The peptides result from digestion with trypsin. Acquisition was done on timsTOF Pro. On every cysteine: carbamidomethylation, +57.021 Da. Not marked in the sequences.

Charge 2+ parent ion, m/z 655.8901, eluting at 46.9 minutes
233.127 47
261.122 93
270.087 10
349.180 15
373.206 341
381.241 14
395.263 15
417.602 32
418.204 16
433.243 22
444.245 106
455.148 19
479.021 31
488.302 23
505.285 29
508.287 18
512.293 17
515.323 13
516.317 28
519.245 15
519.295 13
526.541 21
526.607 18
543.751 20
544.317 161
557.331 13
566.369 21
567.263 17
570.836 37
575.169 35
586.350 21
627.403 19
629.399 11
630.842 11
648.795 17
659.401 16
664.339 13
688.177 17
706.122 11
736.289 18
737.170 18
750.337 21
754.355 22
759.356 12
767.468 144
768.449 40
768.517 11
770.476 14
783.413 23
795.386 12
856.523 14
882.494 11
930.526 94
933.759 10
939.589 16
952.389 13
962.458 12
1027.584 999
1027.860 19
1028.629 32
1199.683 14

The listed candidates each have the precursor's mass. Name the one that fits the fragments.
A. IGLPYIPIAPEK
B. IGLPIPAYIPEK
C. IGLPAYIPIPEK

A. Matched b and y ion counts: 8 for A, 4 for B and 4 for C.

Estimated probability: 0.99
Peaks accounted for:
int PY-CO: 233.127
int PY: 261.122
y3: 373.206
int IPIA: 395.263
y4: 444.245
y9-H2O++: 505.285
a5: 516.317
b5: 544.317
y5: 557.331
y10++: 570.836
y7: 767.468
y8: 930.526
y9: 1027.584